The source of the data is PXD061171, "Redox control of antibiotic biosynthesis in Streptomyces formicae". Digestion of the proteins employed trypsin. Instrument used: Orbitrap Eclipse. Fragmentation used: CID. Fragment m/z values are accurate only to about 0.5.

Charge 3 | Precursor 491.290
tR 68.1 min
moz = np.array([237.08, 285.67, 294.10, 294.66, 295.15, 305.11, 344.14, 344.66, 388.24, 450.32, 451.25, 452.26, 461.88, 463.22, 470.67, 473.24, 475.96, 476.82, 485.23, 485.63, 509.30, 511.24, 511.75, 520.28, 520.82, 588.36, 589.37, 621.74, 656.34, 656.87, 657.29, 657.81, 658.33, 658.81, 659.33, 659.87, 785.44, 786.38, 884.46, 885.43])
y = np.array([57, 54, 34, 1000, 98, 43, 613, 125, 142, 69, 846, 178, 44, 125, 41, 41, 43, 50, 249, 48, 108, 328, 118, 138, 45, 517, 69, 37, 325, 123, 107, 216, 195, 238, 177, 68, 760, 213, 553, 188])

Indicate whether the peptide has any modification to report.
Yes. Present: a TMTpro tag on the N-terminus and a TMTpro tag on K7.

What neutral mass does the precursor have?
That works out to 1470.848 Da: (m/z − 1.00728) × 3.

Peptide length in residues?
The peptide has 7 residues.

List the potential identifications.
[+304.2071]-GFFEVHK[+304.2071]
Certainty: 99%

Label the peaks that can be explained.
294.66 y2²⁺; 451.25 y1; 785.44 b4; 344.14 y3²⁺; 884.46 b5; 588.36 y2; 511.24 b6²⁺; 656.34 b3; 485.23 precursor-H2O³⁺; 786.38 b4 isotope; 885.43 b5 isotope; 452.26 y1 isotope; 509.30 b2; 589.37 y2 isotope; 473.24 y5-H2O²⁺

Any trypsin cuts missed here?
It has none.

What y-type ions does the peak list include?
y1, y2 and y3.

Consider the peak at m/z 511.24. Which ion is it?
m/z 511.24 = b6²⁺; the first 6 residues (GFFEVH), charge 2+.